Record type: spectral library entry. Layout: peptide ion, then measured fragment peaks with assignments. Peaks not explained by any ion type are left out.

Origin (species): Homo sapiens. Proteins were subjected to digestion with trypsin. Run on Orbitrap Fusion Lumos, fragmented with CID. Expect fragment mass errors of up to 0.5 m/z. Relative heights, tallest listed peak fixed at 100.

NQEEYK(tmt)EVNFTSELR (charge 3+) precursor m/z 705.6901
504.3 (10) <y4>
511.4 (22) <b6^2>
575.9 (41) <b7^2>
605.3 (17) <y5>
625.6 (81) <b8^2>
667.9 (11) <y14^3>
682.3 (15) <b9^2>
700.0 (8) <p-H2O^3>
726.6 (22) <y10^2>
752.3 (18) <y6>
806.6 (7) <b11^2>
866.4 (100) <y7>
867.4 (59) <y7 M+1>
872.8 (28) <y12^2>
905.6 (8) <b13-H2O^2>
937.3 (69) <y13^2>
965.5 (19) <y8>
1094.6 (13) <y9>
1095.6 (9) <y9 M+1>
P(correct): 99%

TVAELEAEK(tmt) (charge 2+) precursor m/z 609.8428
376.2 (93) <y1>
401.2 (14) <b4>
496.3 (22) <b5-H2O>
505.3 (66) <y2>
510.0 (80) <y7^2>
514.4 (34) <b5>
559.3 (20) <y3-NH3 or y8^2>
576.3 (72) <y3>
600.9 (100) <p-H2O^2>
643.3 (13) <b6>
705.4 (53) <y4>
714.4 (30) <b7>
818.4 (21) <y5>
825.3 (15) <b8-H2O>
843.4 (31) <b8>
844.6 (14) <b8 M+1>
1018.7 (16) <y7>
P(correct): 99%

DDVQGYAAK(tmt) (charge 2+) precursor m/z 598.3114
330.1 (14) <b3>
376.3 (78) <y1>
377.3 (10) <y1 M+1>
433.8 (34) <y6^2>
447.3 (94) <y2>
448.2 (14) <y2 M+1>
458.2 (18) <b4>
483.3 (15) <y7^2>
515.2 (11) <b5>
518.3 (100) <y3>
519.3 (17) <y3 M+1>
589.3 (40) <p-H2O^2>
660.2 (11) <b6-H2O>
678.2 (62) <b6>
679.1 (15) <b6 M+1>
681.4 (18) <y4>
682.4 (5) <y4 M+1>
731.2 (10) <b7-H2O>
738.4 (52) <y5>
739.4 (13) <y5 M+1>
749.2 (58) <b7>
750.3 (13) <b7 M+1>
802.3 (7) <b8-H2O>
820.3 (43) <b8>
821.3 (14) <b8 M+1>
866.5 (9) <y6>
P(correct): 99%

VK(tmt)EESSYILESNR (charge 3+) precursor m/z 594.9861
289.2 (10) <y2>
366.3 (8) <y6^2>
376.3 (48) <y3>
377.2 (9) <y3 M+1>
457.3 (7) <b2>
505.3 (60) <y4>
506.2 (17) <y4 M+1>
527.1 (67) <b7^2>
583.5 (100) <b8^2>
586.5 (20) <b3>
618.3 (64) <y5>
619.3 (26) <y5 M+1>
640.1 (67) <b9^2>
704.6 (46) <b10^2>
715.5 (8) <b4>
731.4 (37) <y6>
739.1 (12) <b11-H2O^2>
748.2 (20) <b11^2>
889.5 (9) <b6>
P(correct): 99%

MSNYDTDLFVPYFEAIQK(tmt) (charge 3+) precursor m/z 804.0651
376.3 (31) <y1>
377.4 (6) <y1 M+1>
487.4 (13) <y2-NH3>
488.3 (5) <y2-NH3 M+1>
504.3 (57) <y2>
505.2 (15) <y2 M+1>
612.7 (64) <y8^2>
617.4 (17) <y3>
618.4 (5) <y3 M+1>
662.6 (100) <y9^2>
727.1 (9) <y10-H2O^2>
736.1 (19) <y10^2>
817.4 (7) <y5>
897.7 (26) <b15^2>
940.2 (20) <b8>
941.2 (12) <b8 M+1>
954.3 (30) <b16^2>
964.4 (5) <y6>
1087.5 (27) <b9>
1168.5 (6) <b10-H2O>
1186.6 (54) <b10>
1187.6 (43) <b10 M+1>
P(correct): 99%

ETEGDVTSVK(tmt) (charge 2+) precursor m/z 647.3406
342.1 (3) <b3-H2O>
376.2 (100) <y1>
377.2 (7) <y1 M+1>
399.1 (2) <b4-H2O>
475.3 (36) <y2>
476.3 (4) <y2 M+1>
514.1 (21) <b5-H2O>
515.0 (3) <b5-H2O M+1>
532.3 (19) <y8^2 or b5>
562.3 (49) <y3>
563.3 (8) <y3 M+1>
613.2 (29) <b6-H2O>
614.1 (5) <b6-H2O M+1>
631.2 (23) <b6>
632.2 (4) <b6 M+1>
638.4 (10) <p-H2O^2>
663.4 (86) <y4>
664.4 (16) <y4 M+1>
714.2 (17) <b7-H2O>
715.2 (3) <b7-H2O M+1>
732.3 (10) <b7>
733.2 (3) <b7 M+1>
762.5 (15) <y5>
763.4 (4) <y5 M+1>
801.2 (8) <b8-H2O>
802.2 (3) <b8-H2O M+1>
819.2 (6) <b8>
820.2 (3) <b8 M+1>
877.4 (5) <y6>
900.3 (23) <b9-H2O>
901.2 (8) <b9-H2O M+1>
918.3 (24) <b9>
919.3 (6) <b9 M+1>
934.5 (8) <y7>
935.6 (2) <y7 M+1>
1063.5 (2) <y8>
P(correct): 99%